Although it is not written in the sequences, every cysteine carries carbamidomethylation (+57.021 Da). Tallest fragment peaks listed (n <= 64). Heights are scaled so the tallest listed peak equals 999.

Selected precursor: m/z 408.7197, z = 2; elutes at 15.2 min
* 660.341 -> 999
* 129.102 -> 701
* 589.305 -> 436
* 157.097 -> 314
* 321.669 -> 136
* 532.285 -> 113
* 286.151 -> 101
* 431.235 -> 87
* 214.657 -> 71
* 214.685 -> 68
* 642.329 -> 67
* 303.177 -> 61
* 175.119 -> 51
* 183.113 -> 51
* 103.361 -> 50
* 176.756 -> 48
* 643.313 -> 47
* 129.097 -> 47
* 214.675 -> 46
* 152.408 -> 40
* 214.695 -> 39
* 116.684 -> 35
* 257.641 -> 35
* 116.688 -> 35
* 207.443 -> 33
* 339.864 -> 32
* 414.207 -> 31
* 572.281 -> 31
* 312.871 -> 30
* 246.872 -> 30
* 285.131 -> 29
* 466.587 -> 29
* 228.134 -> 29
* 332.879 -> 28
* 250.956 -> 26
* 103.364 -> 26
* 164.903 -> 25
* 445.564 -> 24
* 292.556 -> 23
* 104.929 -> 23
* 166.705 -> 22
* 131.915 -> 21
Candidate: GVAGTQQR [99%]
PTMs: none | Chemical formula: C32H57N13O12 | Monoisotopic mass: 815.4250 Da | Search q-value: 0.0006 | Organism: Stylophora pistillata | Observed mass: 815.425 Da | Residues whose order the peaks leave open: G1-V2
Fragment annotation:
129.102  a2
157.097  b2
175.119  y1
228.134  b3
257.641  y4-18^2
286.151  y2-17
303.177  y2
321.669  y6-18^2
414.207  y3-17
431.235  y3
532.285  y4
572.281  y5-17
589.305  y5
643.313  y6-17
660.341  y6

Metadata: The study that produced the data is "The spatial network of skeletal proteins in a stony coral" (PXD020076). The analysed material came from Stylophora pistillata. The sample: material: skeleton (cleaned skeletal powder); treatment: BS3 cross-linking; extract: EDTA-soluble skeletal organic matrix. Proteolytic enzyme: trypsin. MS/MS acquired on Q Exactive HF.